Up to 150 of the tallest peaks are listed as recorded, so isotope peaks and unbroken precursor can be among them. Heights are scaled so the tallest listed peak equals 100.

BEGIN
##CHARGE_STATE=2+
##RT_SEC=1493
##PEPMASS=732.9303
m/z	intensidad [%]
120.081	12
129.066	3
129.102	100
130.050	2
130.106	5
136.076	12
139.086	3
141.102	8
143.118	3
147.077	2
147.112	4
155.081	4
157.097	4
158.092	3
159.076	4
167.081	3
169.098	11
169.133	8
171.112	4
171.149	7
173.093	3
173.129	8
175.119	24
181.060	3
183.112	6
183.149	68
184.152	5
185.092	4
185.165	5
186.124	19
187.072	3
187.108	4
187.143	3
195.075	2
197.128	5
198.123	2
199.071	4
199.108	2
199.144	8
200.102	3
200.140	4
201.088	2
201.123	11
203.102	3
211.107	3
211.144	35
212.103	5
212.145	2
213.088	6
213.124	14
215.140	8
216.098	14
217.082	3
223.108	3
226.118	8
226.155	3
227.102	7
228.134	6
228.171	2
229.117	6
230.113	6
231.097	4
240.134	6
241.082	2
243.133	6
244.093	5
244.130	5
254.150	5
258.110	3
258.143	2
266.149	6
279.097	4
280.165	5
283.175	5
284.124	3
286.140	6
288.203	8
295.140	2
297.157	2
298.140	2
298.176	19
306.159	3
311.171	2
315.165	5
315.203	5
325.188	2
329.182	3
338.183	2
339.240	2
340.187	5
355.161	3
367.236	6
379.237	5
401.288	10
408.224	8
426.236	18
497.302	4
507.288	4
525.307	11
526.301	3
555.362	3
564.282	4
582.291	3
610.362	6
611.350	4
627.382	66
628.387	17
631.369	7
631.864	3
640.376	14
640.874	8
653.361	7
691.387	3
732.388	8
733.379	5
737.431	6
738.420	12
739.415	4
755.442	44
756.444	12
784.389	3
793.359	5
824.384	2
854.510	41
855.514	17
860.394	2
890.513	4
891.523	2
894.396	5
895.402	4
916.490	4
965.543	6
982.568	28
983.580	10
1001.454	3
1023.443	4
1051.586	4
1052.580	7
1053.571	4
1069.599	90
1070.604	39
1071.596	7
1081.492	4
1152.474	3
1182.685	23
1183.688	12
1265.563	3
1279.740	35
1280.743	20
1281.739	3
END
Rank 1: GKPLSQVQPEILR (99%)
Chemical formula: C65H113N19O19 | Theoretical neutral mass: 1463.8460 Da | Precursor error: +0.0 ppm | Cleavages seen: 10 of 12 | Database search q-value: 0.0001 | Precursor neutral mass: 1463.846 Da | Cleavage: one end was not made by the enzyme | Residues whose order the peaks leave open: G1-K2, P9-E10
Annotated peaks: 158.09 y1-NH3; 169.10 b2-NH3; 173.13 int. LS-CO; 175.12 y1; 183.11 int. LS-H2O; 183.15 int. PL-CO; 184.15 int. PL-CO+i; 186.12 b2; 198.12 int. QP-CO; 199.11 int. PE-CO; 200.14 int. QV-CO; 201.12 int. LS; 211.14 int. PL; 212.15 int. PL+i; 215.14 int. EI-CO; 216.10 int. SQ; 226.12 int. QP; 226.16 int. KP; 227.10 int. PE; 228.13 int. QV; 243.13 int. EI; 266.15 b3-NH3; 280.17 int. PLS-H2O; 283.18 b3; 288.20 y2; 297.16 int. SQV-H2O; 298.18 int. PLS; 311.17 int. LSQ-H2O; 315.17 int. SQV; 325.19 int. VQP; 329.18 int. LSQ; 339.24 int. KPL; 340.19 int. PEI; 355.16 int. QPE; 379.24 b4-NH3; 401.29 y3; 426.24 int. PLSQ; 525.31 int. PLSQV; 526.30 y9-H2O^2; 610.36 y5-NH3; 611.35 b6; 627.38 y5; 628.39 y5+i; 631.37 y11-H2O^2; 640.38 y11^2; 640.87 y11^2+i; 653.36 int. PLSQVQ; 737.43 y6-H2O; 738.42 y6-NH3; 755.44 y6; 756.44 y6+i; 854.51 y7; 855.51 y7+i; 965.54 y8-NH3; 982.57 y8; 1051.59 y9-H2O; 1052.58 y9-NH3; 1069.60 y9; 1070.60 y9+i; 1182.69 y10; 1183.69 y10+i; 1279.74 y11; 1280.74 y11+i; 1281.74 y11+2i

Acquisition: Recorded for this sample: organism: Alternaria alternata; material: resting conidia. The proteins underwent trypsin digestion. The experiment used Q Exactive as its mass spectrometer.